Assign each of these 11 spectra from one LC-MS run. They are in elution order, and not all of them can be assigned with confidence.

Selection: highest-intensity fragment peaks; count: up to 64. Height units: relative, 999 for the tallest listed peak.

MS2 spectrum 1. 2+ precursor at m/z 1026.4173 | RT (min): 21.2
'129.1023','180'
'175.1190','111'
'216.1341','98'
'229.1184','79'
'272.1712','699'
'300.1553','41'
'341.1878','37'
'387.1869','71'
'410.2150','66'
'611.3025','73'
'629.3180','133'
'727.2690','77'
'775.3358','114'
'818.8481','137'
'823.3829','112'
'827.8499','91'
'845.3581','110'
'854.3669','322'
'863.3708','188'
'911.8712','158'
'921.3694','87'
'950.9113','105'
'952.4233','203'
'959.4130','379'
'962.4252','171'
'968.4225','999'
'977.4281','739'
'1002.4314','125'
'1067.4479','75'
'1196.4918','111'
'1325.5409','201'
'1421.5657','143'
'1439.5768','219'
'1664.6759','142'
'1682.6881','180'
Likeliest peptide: IDASKNEEDEGHSNSS[+79.9663]PR
Reliability: 0.95
Modified residues: phosphorylation on S16; Explained intensity: 54%; Protein: Heterogeneous nuclear ribonucleoprotein D0 (HNRNPD, Q14103); Residues: 68-85
Peak labels:
- y1, 175.1190
- y2, 272.1712
- y6, 727.2690
- y8, 921.3694
- b2, 229.1184
- b3, 300.1553
- b4, 387.1869
- b6, 629.3180
- b9, 1002.4314
- b12, 1325.5409
- y3-H3PO4, 341.1878
- y8-H3PO4, 823.3829
- y9-H3PO4, 952.4233
- y10-H3PO4, 1067.4479
- y11-H3PO4, 1196.4918
- y13-H3PO4, 1439.5768
- y15-H3PO4^2, 827.8499
- y16-H3PO4^2, 863.3708
- b16-H3PO4, 1682.6881
- precursor-H3PO4^2, 977.4281
- int SK, 216.1341

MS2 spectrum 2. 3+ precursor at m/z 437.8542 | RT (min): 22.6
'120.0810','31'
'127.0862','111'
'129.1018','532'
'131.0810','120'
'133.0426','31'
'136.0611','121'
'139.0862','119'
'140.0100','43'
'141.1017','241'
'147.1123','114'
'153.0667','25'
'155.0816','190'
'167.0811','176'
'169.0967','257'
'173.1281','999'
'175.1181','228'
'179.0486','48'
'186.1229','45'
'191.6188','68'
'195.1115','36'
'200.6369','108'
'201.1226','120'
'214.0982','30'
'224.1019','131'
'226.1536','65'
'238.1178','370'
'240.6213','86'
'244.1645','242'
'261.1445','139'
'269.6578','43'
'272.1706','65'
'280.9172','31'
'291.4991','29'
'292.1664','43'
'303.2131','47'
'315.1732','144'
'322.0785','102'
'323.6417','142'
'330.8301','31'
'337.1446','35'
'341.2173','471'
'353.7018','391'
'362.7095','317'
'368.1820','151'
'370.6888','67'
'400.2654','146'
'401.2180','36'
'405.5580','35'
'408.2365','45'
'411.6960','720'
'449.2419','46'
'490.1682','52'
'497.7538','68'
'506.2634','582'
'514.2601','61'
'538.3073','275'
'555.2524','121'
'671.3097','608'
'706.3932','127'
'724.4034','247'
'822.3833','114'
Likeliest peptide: GPS[+79.9663]PAPASS[+79.9663]PKR
Reliability: 0.55
Close rivals: GPS[+79.9663]PAPAS[+79.9663]SPKR (confidence 0.45)
Protein: Splicing factor, arginine/serine-rich 19 (SCAF1, Q9H7N4); Residues: 717-728
Peak labels, assuming the first:
- y1, 175.1181
- y2, 303.2131
- y3, 400.2654
- y3^2, 200.6369
- y7, 822.3833
- y7^2, 411.6960
- y9^3, 330.8301
- b2, 155.0816
- b3, 322.0785
- b5, 490.1682
- y7-H3PO4, 724.4034
- y7-H3PO4^2, 362.7095
- b3-H3PO4, 224.1019
- a2, 127.0862

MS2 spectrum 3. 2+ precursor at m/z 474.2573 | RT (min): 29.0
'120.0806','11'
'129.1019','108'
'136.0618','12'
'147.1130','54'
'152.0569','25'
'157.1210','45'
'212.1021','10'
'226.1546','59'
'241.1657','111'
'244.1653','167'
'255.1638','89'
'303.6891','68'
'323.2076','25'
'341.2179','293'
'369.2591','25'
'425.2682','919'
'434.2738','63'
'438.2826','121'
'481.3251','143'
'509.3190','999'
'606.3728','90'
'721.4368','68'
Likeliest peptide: RVLS[+79.9663]APPK
Reliability: 0.99
Modified residues: phosphorylation on S4; Explained intensity: 86%; Protein: RAS protein activator like-3 (RASAL3, Q86YV0); Residues: 69-76
Peak labels:
- y1, 147.1130
- y2, 244.1653
- y3, 341.2179
- b3, 369.2591
- y1-H2O, 129.1019
- y2-H2O, 226.1546
- y3-H2O, 323.2076
- b4-H3PO4, 438.2826
- b5-H3PO4, 509.3190
- b5-H3PO4^2, 255.1638
- b6-H3PO4, 606.3728
- b6-H3PO4^2, 303.6891
- precursor-H3PO4^2, 425.2682

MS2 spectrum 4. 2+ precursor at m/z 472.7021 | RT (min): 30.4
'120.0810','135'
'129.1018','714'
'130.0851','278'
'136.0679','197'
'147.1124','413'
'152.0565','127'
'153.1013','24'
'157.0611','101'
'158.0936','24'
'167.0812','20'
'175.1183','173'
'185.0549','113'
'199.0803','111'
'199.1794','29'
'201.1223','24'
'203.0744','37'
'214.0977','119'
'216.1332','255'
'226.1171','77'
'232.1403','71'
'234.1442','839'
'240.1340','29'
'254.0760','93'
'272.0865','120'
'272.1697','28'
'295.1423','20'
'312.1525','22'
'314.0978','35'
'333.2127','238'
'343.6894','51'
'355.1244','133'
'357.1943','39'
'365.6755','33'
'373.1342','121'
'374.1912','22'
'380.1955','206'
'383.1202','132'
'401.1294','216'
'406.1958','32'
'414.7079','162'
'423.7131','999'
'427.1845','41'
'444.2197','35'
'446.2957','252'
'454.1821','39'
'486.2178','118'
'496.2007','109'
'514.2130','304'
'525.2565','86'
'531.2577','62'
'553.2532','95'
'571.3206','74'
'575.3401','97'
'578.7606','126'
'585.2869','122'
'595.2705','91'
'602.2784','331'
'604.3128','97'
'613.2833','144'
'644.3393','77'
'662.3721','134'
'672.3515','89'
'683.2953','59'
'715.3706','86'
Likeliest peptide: S[+79.9663]DSELVSK
Reliability: 0.98
Modified residues: phosphorylation on S1; Explained intensity: 57%; Protein: Phosphatidate phosphatase LPIN1 (LPIN1, Q14693); Residues: 252-259
Peak labels:
- y1, 147.1124
- y2, 234.1442
- y3, 333.2127
- y4, 446.2957
- y5, 575.3401
- y6, 662.3721
- y1-H2O, 129.1018
- y1-NH3, 130.0851
- y2-H2O, 216.1332
- y7-H2O^2, 380.1955
- b2-H3PO4, 185.0549
- b3-H3PO4, 272.0865
- b4-H3PO4, 401.1294
- b5-H3PO4, 514.2130
- b6-H3PO4, 613.2833
- precursor-H3PO4^2, 423.7131

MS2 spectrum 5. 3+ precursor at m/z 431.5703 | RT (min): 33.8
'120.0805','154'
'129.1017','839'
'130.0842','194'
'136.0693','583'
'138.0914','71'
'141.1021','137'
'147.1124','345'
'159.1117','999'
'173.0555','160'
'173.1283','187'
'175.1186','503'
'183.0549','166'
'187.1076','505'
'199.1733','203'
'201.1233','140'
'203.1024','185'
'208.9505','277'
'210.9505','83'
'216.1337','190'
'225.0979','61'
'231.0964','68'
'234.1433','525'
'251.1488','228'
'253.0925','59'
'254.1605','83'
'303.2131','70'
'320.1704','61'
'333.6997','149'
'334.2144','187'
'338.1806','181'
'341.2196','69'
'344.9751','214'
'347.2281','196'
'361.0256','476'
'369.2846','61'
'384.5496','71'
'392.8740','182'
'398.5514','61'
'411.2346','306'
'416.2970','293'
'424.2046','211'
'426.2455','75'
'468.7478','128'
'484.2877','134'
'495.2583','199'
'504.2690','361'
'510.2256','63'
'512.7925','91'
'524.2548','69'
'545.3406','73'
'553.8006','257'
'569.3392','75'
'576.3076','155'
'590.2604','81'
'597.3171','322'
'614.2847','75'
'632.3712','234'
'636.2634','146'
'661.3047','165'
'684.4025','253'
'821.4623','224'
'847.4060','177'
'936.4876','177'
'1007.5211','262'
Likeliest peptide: VSVADHSLHLSK
Reliability: 0.99
Modified residues: none; Explained intensity: 55%; Protein: Peroxiredoxin-4 (PRDX4, Q13162); Residues: 67-78
Peak labels:
- y1, 147.1124
- y2, 234.1433
- y3, 347.2281
- y4, 484.2877
- y6, 684.4025
- y7, 821.4623
- y7^2, 411.2346
- y8, 936.4876
- y8^2, 468.7478
- y9, 1007.5211
- y9^2, 504.2690
- y10^2, 553.8006
- y11^2, 597.3171
- b2, 187.1076
- y1-H2O, 129.1017
- y1-NH3, 130.0842
- y2-H2O, 216.1337
- y6-H2O^2, 333.6997
- y9-H2O^2, 495.2583
- a2, 159.1117
- int SL-CO, 173.1283
- int SL, 201.1233
- int HS, 225.0979
- int LH, 251.1488
- int DH, 253.0925
- int HSL-H2O, 320.1704
- int HSL, 338.1806

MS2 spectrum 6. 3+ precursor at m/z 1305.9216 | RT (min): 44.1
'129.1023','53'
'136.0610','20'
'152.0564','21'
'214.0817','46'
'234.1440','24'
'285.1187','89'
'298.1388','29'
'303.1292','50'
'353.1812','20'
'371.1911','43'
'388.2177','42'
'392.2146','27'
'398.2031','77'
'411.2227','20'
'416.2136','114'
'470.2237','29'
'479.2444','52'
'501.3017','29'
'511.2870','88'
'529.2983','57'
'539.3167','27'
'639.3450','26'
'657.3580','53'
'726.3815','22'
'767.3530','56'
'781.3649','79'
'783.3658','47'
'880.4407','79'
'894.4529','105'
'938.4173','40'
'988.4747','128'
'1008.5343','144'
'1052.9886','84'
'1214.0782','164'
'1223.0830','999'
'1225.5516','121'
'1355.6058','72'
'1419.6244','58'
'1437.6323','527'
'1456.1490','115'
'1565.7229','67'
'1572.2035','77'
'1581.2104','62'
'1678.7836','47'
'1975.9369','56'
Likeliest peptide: SGSALLQS[+79.9663]QSSTEDPKDEPAELKPDSEDLSSQSSASK
Reliability: 0.25
Close rivals: SGSALLQSQS[+79.9663]STEDPKDEPAELKPDSEDLSSQSSASK (confidence 0.25); SGSALLQSQSS[+79.9663]TEDPKDEPAELKPDSEDLSSQSSASK (confidence 0.20); SGSALLQSQSST[+79.9663]EDPKDEPAELKPDSEDLSSQSSASK (confidence 0.10)
Protein: E3 ubiquitin-protein ligase BRE1A (RNF20, Q5VTR2); Residues: 515-551
Peak labels, assuming the first:
- y2, 234.1440
- y4, 392.2146
- y5, 479.2444
- y8, 781.3649
- y9, 894.4529
- y12, 1225.5516
- y14, 1437.6323
- y15, 1565.7229
- y15^2, 783.3658
- y19, 1975.9369
- y19^2, 988.4747
- y20^2, 1052.9886
- y23^2, 1223.0830
- b4, 303.1292
- b5, 416.2136
- b6, 529.2983
- b7, 657.3580
- y1-H2O, 129.1023
- y14-H2O, 1419.6244
- y23-H2O^2, 1214.0782
- y30-H3PO4^2, 1581.2104
- b3-H2O, 214.0817
- b4-H2O, 285.1187
- b5-H2O, 398.2031
- b6-H2O, 511.2870
- b7-H2O, 639.3450
- b8-H3PO4, 726.3815
- a5, 388.2177
- a6, 501.3017
- int EPA, 298.1388
- int PAEL, 411.2227
- int EDPK, 470.2237
- int PAELK, 539.3167

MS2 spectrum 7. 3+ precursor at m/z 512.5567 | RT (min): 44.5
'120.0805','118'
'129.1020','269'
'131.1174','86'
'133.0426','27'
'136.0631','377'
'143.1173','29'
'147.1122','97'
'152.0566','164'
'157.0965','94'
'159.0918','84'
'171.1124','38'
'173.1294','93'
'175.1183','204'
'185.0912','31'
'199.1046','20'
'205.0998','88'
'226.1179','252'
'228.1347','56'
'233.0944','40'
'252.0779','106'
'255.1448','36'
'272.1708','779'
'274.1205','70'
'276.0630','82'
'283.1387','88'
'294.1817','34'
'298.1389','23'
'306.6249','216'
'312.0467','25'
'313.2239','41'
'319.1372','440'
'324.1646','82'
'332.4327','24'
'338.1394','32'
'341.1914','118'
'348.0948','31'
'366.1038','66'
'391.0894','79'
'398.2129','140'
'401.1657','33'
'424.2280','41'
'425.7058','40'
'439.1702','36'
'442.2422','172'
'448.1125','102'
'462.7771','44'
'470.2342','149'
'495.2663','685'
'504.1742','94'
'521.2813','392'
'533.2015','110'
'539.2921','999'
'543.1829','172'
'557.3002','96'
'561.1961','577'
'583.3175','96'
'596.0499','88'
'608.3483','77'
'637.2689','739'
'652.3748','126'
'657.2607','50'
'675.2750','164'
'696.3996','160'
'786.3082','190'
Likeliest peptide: LC[+57.0215]DDGPQLPTS[+79.9663]PR
Reliability: 0.99
Modified residues: carbamidomethylation on C2 and phosphorylation on S11; Explained intensity: 55%; Protein: Vinexin (SORBS3, O60504); Residues: 520-532
Peak labels:
- y1, 175.1183
- y2, 272.1708
- y3, 439.1702
- y5, 637.2689
- y5^2, 319.1372
- b2, 274.1205
- b4, 504.1742
- b5, 561.1961
- b7, 786.3082
- y2-NH3, 255.1448
- y3-H3PO4, 341.1914
- y4-H3PO4, 442.2422
- y5-H3PO4, 539.2921
- y6-H3PO4, 652.3748
- b5-H2O, 543.1829
- a5, 533.2015
- int PQ, 226.1179
- int C[+57.0215]D, 276.0630
- int GPQ, 283.1387
- int PTS[+79.9663]-H2O, 348.0948
- int PTS[+79.9663], 366.1038
- int C[+57.0215]DD, 391.0894
- int C[+57.0215]DDG, 448.1125
- Imm-C(cam), 133.0426

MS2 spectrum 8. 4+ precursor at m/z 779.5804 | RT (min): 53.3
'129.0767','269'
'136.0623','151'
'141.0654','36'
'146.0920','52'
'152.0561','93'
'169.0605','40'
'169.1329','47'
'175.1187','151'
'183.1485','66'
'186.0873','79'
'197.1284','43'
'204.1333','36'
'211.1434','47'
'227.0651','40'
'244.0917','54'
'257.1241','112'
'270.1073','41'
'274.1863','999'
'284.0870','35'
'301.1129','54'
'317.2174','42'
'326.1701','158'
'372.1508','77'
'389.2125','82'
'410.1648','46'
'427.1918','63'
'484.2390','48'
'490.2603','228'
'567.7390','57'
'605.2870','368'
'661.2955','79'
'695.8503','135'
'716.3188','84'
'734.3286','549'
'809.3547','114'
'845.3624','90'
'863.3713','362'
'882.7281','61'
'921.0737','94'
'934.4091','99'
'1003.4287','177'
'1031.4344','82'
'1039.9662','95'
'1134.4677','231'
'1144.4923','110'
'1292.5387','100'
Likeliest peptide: AGQDMGLEHGFEKPLDSAMS[+79.9663]AEEDTDVR
Reliability: 0.99
Modified residues: phosphorylation on S20; Explained intensity: 74%; Protein: M-phase phosphoprotein 8 (MPHOSPH8, Q99549); Residues: 300-327
Peak labels:
- y1, 175.1187
- y2, 274.1863
- y3, 389.2125
- y4, 490.2603
- y5, 605.2870
- y6, 734.3286
- y7, 863.3713
- y8, 934.4091
- b3, 257.1241
- b4, 372.1508
- y6-H2O, 716.3188
- y7-H2O, 845.3624
- y9-H3PO4, 1003.4287
- y10-H3PO4, 1134.4677
- y10-H3PO4^2, 567.7390
- y12-H3PO4, 1292.5387
- y15-H3PO4^2, 809.3547
- y19-H3PO4^2, 1039.9662
- int PL-CO, 183.1485
- int GQ, 186.0873
- int PL, 211.1434
- int QD, 244.0917
- int GQD, 301.1129
- int PLD, 326.1701
- int PLDSA, 484.2390

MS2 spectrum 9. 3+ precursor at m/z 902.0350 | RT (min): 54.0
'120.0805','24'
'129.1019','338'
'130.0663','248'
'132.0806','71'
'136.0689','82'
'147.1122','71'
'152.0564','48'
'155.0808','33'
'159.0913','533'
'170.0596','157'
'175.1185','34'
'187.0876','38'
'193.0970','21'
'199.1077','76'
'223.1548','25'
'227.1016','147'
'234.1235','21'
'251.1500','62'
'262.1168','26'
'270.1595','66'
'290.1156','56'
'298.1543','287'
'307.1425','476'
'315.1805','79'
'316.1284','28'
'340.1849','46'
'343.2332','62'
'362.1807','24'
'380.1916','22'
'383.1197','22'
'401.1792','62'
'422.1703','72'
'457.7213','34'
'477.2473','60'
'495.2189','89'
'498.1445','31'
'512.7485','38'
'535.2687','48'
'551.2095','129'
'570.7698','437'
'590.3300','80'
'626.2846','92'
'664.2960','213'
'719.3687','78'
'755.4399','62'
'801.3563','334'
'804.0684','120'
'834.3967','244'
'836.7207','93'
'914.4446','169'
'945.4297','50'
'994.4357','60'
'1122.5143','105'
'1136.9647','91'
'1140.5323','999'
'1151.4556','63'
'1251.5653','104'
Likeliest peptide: WKGYTS[+79.9663]DDDTWEPEIHLEDC[+57.0215]K
Reliability: 0.45
Close rivals: WKGYTSDDDT[+79.9663]WEPEIHLEDC[+57.0215]K (confidence 0.30); WKGYT[+79.9663]SDDDTWEPEIHLEDC[+57.0215]K (confidence 0.25)
Protein: M-phase phosphoprotein 8 (MPHOSPH8, Q99549); Residues: 80-100
Peak labels, assuming the first:
- y1, 147.1122
- y2, 307.1425
- y3, 422.1703
- y4, 551.2095
- y5, 664.2960
- y6, 801.3563
- y6^2, 401.1792
- y7, 914.4446
- y7^2, 457.7213
- y9, 1140.5323
- y9^2, 570.7698
- b2, 315.1805
- b4, 535.2687
- y1-H2O, 129.1019
- y2-NH3, 290.1156
- y9-H2O, 1122.5143
- y10-H2O, 1251.5653
- y10-H2O^2, 626.2846
- b2-NH3, 298.1543
- b10-H3PO4, 1151.4556
- int EP-CO, 199.1077
- int IH-CO, 223.1548
- int EP, 227.1016
- int IH, 251.1500
- int WE, 316.1284
- int PEI, 340.1849
- int EIH-H2O, 362.1807
- int EIH, 380.1916
- int PEIH, 477.2473
- int HLED, 495.2189
- int PEIHL, 590.3300
- int PEIHLE, 719.3687
- Imm-W, 159.0913

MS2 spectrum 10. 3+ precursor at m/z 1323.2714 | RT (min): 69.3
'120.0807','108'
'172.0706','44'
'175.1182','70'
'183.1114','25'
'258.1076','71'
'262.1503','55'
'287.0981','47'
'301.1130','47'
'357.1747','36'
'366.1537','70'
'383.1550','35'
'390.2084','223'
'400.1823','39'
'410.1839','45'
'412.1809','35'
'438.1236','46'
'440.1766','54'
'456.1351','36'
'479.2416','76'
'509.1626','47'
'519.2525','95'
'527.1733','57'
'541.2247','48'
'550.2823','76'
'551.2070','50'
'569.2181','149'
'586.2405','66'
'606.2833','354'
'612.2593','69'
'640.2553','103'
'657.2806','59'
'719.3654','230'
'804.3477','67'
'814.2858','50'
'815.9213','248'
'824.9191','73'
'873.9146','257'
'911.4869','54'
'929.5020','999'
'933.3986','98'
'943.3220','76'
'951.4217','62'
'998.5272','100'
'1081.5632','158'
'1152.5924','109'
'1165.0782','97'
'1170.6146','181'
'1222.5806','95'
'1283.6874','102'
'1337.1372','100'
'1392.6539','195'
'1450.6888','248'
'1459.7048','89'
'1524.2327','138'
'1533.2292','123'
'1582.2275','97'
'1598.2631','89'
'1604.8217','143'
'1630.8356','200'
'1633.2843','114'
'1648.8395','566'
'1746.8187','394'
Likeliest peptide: LGDNGEAFFVQETDNDQEVIPMHLATS[+79.9663]PILSEGASR
Reliability: 0.90
Modified residues: phosphorylation on S27; Explained intensity: 63%; Protein: Phosphatidate phosphatase LPIN1 (LPIN1, Q14693); Residues: 80-115
Peak labels:
- y1, 175.1182
- y2, 262.1503
- y4, 390.2084
- y5, 519.2525
- y6, 606.2833
- y7, 719.3654
- y9, 929.5020
- y16, 1746.8187
- y16^2, 873.9146
- b4, 400.1823
- b6, 586.2405
- b7, 657.2806
- b8, 804.3477
- b9, 951.4217
- y9-H2O, 911.4869
- y10-H3PO4, 998.5272
- y11-H3PO4^2, 550.2823
- y12-H3PO4, 1170.6146
- y13-H3PO4, 1283.6874
- y16-H3PO4, 1648.8395
- y16-H3PO4^2, 824.9191
- b4-NH3, 383.1550
- b5-NH3, 440.1766
- b6-NH3, 569.2181
- b7-NH3, 640.2553
- b9-H2O, 933.3986
- int NG, 172.0706
- int QE, 258.1076
- int GDN, 287.0981
- int NGE, 301.1130
- int VQE, 357.1747
- int IPMH, 479.2416
- Imm-F, 120.0807

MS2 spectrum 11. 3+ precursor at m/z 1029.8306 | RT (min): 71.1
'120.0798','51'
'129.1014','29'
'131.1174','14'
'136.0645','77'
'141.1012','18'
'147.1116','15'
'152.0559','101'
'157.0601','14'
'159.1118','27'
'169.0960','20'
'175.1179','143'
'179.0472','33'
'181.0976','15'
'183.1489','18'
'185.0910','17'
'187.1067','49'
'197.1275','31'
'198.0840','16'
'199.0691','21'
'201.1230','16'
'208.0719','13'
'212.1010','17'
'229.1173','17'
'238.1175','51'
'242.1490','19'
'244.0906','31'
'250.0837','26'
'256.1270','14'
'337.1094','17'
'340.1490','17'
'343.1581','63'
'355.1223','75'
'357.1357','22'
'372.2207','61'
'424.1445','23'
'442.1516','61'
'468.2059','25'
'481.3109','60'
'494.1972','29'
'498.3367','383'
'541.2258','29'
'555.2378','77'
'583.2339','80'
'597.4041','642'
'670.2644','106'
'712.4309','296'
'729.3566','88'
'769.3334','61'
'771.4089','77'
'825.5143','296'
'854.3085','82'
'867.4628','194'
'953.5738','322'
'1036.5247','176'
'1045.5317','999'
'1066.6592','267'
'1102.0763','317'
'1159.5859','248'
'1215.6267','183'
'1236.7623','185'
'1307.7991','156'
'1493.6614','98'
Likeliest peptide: VSS[+79.9663]SSELDLPSGDHC[+57.0215]EAGLLQLDVPLLR
Reliability: 0.35
Close rivals: VSSS[+79.9663]SELDLPSGDHC[+57.0215]EAGLLQLDVPLLR (confidence 0.30); VSSSS[+79.9663]ELDLPSGDHC[+57.0215]EAGLLQLDVPLLR (confidence 0.30)
Protein: Unconventional myosin-XVIIIa (MYO18A, Q92614); Residues: 1066-1093
Peak labels, assuming the first:
- y1, 175.1179
- y4, 498.3367
- y5, 597.4041
- y6, 712.4309
- y7, 825.5143
- y8, 953.5738
- y9, 1066.6592
- y11, 1236.7623
- y12, 1307.7991
- y15^2, 867.4628
- y19^2, 1045.5317
- y20^2, 1102.0763
- y21^2, 1159.5859
- b2, 187.1067
- y4-NH3, 481.3109
- y19-H2O^2, 1036.5247
- b2-H2O, 169.0960
- b3-H3PO4, 256.1270
- b4-H3PO4, 343.1581
- a2, 159.1118
- int PS, 185.0910
- int VP, 197.1275
- int LD-CO, 201.1230
- int LD, 229.1173
- int LQ, 242.1490
- int PSGD, 357.1357
- int PSGDH, 494.1972

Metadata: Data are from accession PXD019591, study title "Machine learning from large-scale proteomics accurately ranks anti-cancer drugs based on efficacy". The material is from Homo sapiens. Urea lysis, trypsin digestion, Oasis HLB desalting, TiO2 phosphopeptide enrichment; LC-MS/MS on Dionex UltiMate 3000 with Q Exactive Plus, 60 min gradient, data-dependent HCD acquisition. Sample conditions: material: cancer cell line. Digestion protease: trypsin. The measurements were made on Q Exactive Plus.